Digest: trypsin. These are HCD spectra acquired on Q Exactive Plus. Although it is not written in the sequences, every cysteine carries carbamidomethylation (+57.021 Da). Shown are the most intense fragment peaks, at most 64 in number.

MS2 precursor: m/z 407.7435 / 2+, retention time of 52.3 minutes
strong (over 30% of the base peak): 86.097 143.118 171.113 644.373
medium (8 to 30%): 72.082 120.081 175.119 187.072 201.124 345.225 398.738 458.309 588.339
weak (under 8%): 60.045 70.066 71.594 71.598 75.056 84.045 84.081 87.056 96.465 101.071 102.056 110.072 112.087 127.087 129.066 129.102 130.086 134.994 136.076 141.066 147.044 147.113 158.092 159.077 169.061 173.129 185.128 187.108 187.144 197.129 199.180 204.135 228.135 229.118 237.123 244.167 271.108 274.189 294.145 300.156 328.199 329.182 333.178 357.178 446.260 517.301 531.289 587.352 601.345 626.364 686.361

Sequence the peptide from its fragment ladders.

The neutral mass calculated from the precursor m/z 407.7435 and charge 2+ is 813.472 Da.

Reading from the C-terminal end, the y series starts at water plus a proton (19.018):
y1 175.119: +156.101 = R
y2 274.189: +99.070 = V
y3 345.225: +71.036 = A
y4 458.309: +113.084 = L/I
y5 587.352: +129.043 = E
y6 644.373: +57.021 = G
Interval from the last y ion to the full peptide (MH+): 170.11 = a gap (could be A + V, or G + L/I, in either order)

Starting from a proton (1.007), the b series reads from the N-terminus:
b2 171.113: +170.106 = a gap (could be A + V, or G + L/I, in either order)
b3 228.135: +57.022 = G
b4 357.178: +129.043 = E

Putting the steps together: (170.106 Da)GELAVR. This is not a full sequence. Any L could be I.

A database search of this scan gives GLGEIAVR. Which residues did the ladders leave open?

170.106 = GL (calculated 170.106)
Peptide mass: 813.471 Da (calculated).

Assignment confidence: confident
Interpreted peaks: {"y1": 175.12, "y2": 274.19, "y3": 345.23, "y4": 458.31, "y5": 587.35, "y6": 644.37, "b2": 171.11, "b3": 228.14, "b4": 357.18, "y1-NH3": 158.09, "y3-NH3": 328.20, "y6-H2O": 626.36, "a2": 143.12, "a4": 329.18, "p-H2O++": 398.74, "int(GE-CO)": 159.08, "int(GE-H2O)": 169.06, "int(IA)": 185.13, "int(GE)": 187.07, "int(LGE)": 300.16, "immonium V": 72.08, "immonium E-H2O": 84.05, "immonium L/I": 86.10, "immonium E": 102.06, "immonium R-NH3": 112.09}